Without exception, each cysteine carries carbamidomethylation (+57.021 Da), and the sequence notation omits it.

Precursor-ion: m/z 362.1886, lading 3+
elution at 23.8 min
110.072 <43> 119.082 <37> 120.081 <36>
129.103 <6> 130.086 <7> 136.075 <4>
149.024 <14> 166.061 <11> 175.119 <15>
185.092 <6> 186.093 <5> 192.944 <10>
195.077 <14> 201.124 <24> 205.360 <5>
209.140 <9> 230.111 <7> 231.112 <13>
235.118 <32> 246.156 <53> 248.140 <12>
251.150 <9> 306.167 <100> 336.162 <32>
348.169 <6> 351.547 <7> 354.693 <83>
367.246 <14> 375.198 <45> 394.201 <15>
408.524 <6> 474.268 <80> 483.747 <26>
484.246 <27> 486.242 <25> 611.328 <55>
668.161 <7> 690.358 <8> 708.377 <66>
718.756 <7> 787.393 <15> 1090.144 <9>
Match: TQFPHVEAR
Estimated probability: 0.99
Could also be: none close
Modified residues: none
Formula: C48H73N15O14
Share of listed intensity explained: 66%
Bonds covered: 7 of 8
Protein: Testis-expressed protein 13A (TEX13A, Q9BXU3)
Taxon: Homo sapiens
Measured neutral mass: 1083.544 Da
Order not shown by the fragments: T1-Q2
Peak identities:
110.072 <43>(immonium H) 119.082 <37>(?) 120.081 <36>(immonium F)
129.103 <6>(?) 130.086 <7>(?) 136.075 <4>(?)
149.024 <14>(?) 166.061 <11>(?) 175.119 <15>(y1)
185.092 <6>(?) 186.093 <5>(?) 192.944 <10>(?)
195.077 <14>(?) 201.124 <24>(?) 205.360 <5>(?)
209.140 <9>(?) 230.111 <7>(b2) 231.112 <13>(?)
235.118 <32>(int PH) 246.156 <53>(y2) 248.140 <12>(?)
251.150 <9>(?) 306.167 <100>(y5²⁺) 336.162 <32>(?)
348.169 <6>(?) 351.547 <7>(?) 354.693 <83>(y6²⁺)
367.246 <14>(?) 375.198 <45>(y3) 394.201 <15>(?)
408.524 <6>(?) 474.268 <80>(y4) 483.747 <26>(y8-NH3²⁺)
484.246 <27>(y8-NH3²⁺ 13C) 486.242 <25>(?) 611.328 <55>(y5)
668.161 <7>(?) 690.358 <8>(?) 708.377 <66>(y6)
718.756 <7>(?) 787.393 <15>(?) 1090.144 <9>(?)

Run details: Derived from Homo sapiens. The fragments were produced by HCD.